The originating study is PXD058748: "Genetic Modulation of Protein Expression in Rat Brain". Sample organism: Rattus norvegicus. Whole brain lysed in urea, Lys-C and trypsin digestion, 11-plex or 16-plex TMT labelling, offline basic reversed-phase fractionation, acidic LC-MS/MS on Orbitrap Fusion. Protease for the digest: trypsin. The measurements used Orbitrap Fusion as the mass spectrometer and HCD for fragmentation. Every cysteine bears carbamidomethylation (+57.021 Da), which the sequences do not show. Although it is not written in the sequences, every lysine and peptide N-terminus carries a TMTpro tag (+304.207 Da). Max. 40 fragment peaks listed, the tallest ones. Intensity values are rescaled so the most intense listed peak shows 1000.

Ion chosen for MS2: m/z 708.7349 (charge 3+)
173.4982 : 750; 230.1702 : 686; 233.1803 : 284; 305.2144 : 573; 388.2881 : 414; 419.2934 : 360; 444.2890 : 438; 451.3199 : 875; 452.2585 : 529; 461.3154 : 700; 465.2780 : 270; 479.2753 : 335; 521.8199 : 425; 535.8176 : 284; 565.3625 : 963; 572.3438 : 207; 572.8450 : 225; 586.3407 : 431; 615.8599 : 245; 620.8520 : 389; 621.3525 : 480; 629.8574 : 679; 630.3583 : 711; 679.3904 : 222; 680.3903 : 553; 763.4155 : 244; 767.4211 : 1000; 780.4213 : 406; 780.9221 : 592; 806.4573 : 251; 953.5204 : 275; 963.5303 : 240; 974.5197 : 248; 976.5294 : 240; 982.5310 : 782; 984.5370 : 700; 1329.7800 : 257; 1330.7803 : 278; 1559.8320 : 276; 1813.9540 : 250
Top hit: RPPSQSLTSVSDNK (prob. 0.99)
Elemental formula: C78[13C]14H156N22[15N]4O30
Calculated monoisotopic mass: 2123.1832 Da
Precursor error: -0.1 ppm
Matched intensity: 54%
Observed mass: 2123.183 Da
Residues the ladder does not order: P2-S6
Annotation: y1 (451.3199) | y2 (565.3625) | y3 (680.3903) | y4 (767.4211) | y6 (953.5204) | b1 (461.3154) | b6 2+ (479.2753) | b7 2+ (535.8176) | b8 2+ (586.3407) | b9 2+ (629.8574) | b10 2+ (679.3904) | b12 (1559.8320) | b12 2+ (780.4213) | b9-H2O 2+ (620.8520) | cleaved tag (305.2144) | b9-H2O 2+ 13C (621.3525) | b9 2+ 13C (630.3583) | b12 2+ 13C (780.9221)